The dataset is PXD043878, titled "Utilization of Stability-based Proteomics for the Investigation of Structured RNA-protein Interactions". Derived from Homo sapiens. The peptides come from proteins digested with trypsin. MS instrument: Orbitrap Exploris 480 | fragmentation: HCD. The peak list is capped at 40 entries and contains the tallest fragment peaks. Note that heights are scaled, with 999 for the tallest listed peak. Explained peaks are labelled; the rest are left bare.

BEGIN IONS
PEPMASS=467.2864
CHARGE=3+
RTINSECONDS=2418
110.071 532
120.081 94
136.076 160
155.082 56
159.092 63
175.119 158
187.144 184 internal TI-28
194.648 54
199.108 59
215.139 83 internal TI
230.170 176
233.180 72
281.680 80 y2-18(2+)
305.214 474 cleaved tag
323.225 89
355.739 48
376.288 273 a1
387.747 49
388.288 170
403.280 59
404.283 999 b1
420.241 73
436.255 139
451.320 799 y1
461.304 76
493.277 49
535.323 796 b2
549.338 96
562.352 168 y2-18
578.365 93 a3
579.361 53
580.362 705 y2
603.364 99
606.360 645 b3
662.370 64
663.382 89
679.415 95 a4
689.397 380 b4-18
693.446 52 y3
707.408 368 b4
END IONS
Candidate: (tmtpro)-VMATIEK(tmtpro) (confidence 99%)
PTMs: a TMTpro tag on the N-terminus and a TMTpro tag on K7
Formula: C50[13C]14H112N10[15N]4O17S
Calculated monoisotopic mass: 1398.8402 Da
Precursor error: -2.0 ppm
Intensity explained: 71%
Cleavages seen: 6 of 6
From protein: B-cell CLL/lymphoma 7 protein family member C (BCL7C, Q8WUZ0)
Location: 21-27
Organism: Homo sapiens
Observed mass: 1398.837 Da
Stretches of unproven order: none